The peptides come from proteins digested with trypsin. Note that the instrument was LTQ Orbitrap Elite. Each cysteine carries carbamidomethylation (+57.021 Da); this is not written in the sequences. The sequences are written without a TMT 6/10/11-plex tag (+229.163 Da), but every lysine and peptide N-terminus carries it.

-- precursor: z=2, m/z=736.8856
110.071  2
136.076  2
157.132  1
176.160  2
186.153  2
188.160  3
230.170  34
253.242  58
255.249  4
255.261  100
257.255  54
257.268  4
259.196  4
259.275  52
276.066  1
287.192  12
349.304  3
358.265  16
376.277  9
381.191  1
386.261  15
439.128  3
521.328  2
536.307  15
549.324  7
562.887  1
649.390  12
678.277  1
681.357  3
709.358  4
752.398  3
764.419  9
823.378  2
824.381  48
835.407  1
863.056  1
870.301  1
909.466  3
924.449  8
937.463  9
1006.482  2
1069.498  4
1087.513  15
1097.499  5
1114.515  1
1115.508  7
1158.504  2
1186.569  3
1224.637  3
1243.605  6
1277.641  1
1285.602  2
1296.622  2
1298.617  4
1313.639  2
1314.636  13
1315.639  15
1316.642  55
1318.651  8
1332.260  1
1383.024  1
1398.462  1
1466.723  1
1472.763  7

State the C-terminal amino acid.
Lysine (K).

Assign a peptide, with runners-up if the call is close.
GVYCDICK
Confidence in the match: 0.99

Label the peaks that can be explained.
Imm-Y at 136.076 | whole tag at 230.170 | a1 at 259.196 | b1 at 287.192 | a2 at 358.265 | y1 at 376.277 | b2 at 386.261 | int(YCD) at 439.128 | a3 at 521.328 | y2 at 536.307 | b3 at 549.324 | y3 at 649.390 | a4 at 681.357 | b4 at 709.358 | y4 at 764.419 | b5 at 824.381 | a6 at 909.466 | y5 at 924.449 | b6 at 937.463 | y6-H2O at 1069.498 | y6 at 1087.513 | b7 at 1097.499 | prec at 1472.763

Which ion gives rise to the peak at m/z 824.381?
m/z 824.381 = b5; the first 5 residues (GVYCD), charge 1+.

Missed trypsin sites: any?
No, none.

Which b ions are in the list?
b1, b2, b3, b4, b5, b6 and b7.

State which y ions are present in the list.
y1, y2, y3, y4, y5 and y6.